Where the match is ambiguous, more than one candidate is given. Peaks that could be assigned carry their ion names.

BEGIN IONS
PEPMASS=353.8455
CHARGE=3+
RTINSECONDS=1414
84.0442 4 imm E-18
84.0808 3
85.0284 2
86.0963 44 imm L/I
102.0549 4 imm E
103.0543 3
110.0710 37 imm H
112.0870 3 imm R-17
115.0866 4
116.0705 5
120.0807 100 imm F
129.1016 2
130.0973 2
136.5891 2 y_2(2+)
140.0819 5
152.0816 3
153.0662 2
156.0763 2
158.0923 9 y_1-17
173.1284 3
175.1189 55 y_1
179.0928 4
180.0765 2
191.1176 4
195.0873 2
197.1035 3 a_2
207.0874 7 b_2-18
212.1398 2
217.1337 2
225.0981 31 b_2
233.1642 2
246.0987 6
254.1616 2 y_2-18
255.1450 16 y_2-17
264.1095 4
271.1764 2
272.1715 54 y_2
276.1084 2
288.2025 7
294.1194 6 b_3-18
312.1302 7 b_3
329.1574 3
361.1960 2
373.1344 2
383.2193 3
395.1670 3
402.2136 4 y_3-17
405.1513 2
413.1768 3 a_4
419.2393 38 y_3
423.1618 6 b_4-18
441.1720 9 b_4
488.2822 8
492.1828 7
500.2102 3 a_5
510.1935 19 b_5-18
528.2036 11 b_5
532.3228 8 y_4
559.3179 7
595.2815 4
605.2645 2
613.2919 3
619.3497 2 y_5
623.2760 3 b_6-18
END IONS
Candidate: HSSESLFPR
Chance of being right: 99%
Other candidates: -
Formula: C46H70N14O15 | Monoisotopic mass: 1058.5145 Da | Backbone bonds with an ion: 7 of 8 | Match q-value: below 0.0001 | Protein: Mitochondrial association factor 1 form a1 (MAF1a1, S8GJB7) | Species: Toxoplasma gondii | Observed mass: 1058.515 Da | Order not fixed by the main ion series: H1-S2

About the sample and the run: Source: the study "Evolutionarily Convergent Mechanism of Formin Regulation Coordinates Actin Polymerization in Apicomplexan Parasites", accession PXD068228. The material is from Toxoplasma gondii ME49. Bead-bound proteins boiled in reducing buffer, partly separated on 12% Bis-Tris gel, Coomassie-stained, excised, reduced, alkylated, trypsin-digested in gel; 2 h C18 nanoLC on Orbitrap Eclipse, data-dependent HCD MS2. Conditions of this sample: strain: ME49; extract: in-gel tryptic digest. Protease: trypsin. The data come from Orbitrap Eclipse.